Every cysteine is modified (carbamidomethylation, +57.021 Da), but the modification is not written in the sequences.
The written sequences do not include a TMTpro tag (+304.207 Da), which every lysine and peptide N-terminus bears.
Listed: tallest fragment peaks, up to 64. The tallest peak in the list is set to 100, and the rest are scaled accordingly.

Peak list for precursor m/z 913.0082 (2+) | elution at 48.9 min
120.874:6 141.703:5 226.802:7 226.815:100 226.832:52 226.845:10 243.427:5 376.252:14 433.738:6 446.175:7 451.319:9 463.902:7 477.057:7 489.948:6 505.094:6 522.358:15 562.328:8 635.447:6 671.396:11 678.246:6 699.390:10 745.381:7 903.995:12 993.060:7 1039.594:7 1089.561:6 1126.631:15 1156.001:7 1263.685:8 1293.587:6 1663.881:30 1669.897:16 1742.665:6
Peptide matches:
#1 AWHSSSETIAK (99%)
Molecular formula: C69[13C]14H131N17[15N]4O24
Theoretical neutral mass: 1824.0027 Da
Intensity explained: 27%
Bond coverage: 7 of 10
Observed mass: 1824.002 Da
Stretches of unproven order: S5-T8
Explained peaks: {"b1": 376.252, "y1": 451.319, "y2": 522.358, "b2": 562.328, "y3": 635.447, "a3": 671.396, "b3": 699.390, "p-H2O²⁺": 903.995, "y7": 1039.594, "y8": 1126.631, "y9": 1263.685}

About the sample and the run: Peptides were generated by digestion with trypsin. Spectra from Orbitrap Fusion Lumos.